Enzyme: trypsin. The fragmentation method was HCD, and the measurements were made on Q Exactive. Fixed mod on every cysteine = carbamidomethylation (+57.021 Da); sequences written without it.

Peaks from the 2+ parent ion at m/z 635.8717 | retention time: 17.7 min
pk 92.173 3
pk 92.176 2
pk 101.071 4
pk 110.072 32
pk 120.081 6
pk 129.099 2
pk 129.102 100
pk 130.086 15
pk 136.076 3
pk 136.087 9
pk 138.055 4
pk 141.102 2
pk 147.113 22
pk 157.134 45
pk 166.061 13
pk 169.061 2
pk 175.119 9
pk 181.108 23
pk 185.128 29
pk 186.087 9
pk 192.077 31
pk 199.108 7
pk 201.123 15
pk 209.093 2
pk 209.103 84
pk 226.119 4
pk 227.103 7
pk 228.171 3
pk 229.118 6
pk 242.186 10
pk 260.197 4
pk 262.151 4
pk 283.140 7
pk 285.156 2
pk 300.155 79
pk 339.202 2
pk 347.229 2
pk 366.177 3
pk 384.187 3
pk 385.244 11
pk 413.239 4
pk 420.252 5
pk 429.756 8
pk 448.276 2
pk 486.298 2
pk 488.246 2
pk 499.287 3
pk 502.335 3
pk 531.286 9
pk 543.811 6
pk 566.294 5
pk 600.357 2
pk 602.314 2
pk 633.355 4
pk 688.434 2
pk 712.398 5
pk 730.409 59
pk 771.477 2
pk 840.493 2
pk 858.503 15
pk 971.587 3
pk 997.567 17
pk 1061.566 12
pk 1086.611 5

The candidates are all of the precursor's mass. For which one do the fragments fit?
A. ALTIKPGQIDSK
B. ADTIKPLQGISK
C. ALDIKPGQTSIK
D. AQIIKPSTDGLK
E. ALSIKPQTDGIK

The peptide is ALDIKPGQTSIK (C). Matching b and y ions: 5 for A, 3 for B, 16 for C, 4 for D and 8 for E.

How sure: very high, 99%
Interpreted peaks: 101.07 [imm. Q], 129.10 [y(1)-H2O], 130.09 [y(1)-NH3], 147.11 [y(1)], 157.13 [a(2)], 185.13 [b(2)], 242.19 [y(2)-H2O], 260.20 [y(2)], 283.14 [PGQ internal], 300.16 [b(3)], 339.20 [b(7)-H2O++], 347.23 [y(3)], 384.19 [PGQT internal], 385.24 [a(4)], 413.24 [b(4)], 429.76 [y(8)++], 448.28 [y(4)], 486.30 [y(9)++], 543.81 [y(10)++], 600.36 [y(11)++], 633.36 [y(6)], 712.40 [y(7)-H2O], 730.41 [y(7)], 840.49 [y(8)-H2O], 858.50 [y(8)], 971.59 [y(9)], 1086.61 [y(10)]